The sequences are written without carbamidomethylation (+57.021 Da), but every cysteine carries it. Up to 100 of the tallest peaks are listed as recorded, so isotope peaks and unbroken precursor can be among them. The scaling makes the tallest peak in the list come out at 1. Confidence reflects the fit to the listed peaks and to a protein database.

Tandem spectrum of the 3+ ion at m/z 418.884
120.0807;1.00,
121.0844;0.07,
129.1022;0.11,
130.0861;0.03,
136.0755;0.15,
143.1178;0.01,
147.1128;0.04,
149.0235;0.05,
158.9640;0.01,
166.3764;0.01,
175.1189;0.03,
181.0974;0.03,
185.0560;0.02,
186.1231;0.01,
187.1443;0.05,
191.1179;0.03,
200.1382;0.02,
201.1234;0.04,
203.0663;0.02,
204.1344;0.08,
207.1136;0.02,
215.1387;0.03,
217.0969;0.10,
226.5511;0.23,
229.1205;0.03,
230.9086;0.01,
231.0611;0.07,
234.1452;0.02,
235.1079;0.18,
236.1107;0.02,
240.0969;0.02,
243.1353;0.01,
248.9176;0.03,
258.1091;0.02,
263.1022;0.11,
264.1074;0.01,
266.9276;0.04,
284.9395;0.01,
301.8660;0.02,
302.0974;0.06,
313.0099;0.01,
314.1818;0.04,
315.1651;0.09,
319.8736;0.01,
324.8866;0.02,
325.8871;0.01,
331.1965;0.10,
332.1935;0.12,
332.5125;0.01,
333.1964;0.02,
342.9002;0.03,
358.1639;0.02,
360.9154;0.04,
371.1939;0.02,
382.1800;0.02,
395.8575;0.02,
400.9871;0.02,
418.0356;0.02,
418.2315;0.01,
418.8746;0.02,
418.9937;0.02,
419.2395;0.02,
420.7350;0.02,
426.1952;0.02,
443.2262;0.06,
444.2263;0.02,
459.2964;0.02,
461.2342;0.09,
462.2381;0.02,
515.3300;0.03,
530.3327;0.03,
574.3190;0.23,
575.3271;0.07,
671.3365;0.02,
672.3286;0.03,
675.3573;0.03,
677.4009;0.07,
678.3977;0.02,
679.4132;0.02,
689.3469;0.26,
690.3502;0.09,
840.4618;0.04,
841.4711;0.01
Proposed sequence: IDDAYFAKPSK
Confidence in the match: very high
Explained intensity: 39%
Bond coverage: 8 of 10
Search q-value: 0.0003
From protein: 60S ribosomal protein L6 (FOMPIDRAFT_1022302, S8EKC1)
Location: 160-170
Residues whose order the peaks leave open: I1-D2, D3-A4
Peak labels: 120.0807 is F immonium | 121.0844 is F immonium+i | 129.1022 is y1-H2O | 130.0861 is y1-NH3 | 136.0755 is Y immonium | 147.1128 is y1 | 201.1234 is a2 | 229.1205 is b2 | 234.1452 is y2 | 302.0974 is int. DDA | 331.1965 is y3 | 382.1800 is int. AYF | 420.7350 is y7²⁺ | 459.2964 is y4 | 530.3327 is y5 | 677.4009 is y6 | 840.4618 is y7 | 841.4711 is y7+i
Further peaks fit a co-eluting peptide: FDLEQGK [z=2] - 204.1344 is y2 | 263.1022 is b2 | 332.1935 is y3 | 461.2342 is y4 | 574.3190 is y5 | 689.3469 is y6

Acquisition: The sample was obtained from Fomitopsis pinicola. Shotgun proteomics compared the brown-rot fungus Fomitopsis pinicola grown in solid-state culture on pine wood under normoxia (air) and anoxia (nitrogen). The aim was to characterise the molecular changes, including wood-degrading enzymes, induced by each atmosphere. Proteolytic enzyme: trypsin. The experiment used Orbitrap Exploris 480 as its mass spectrometer.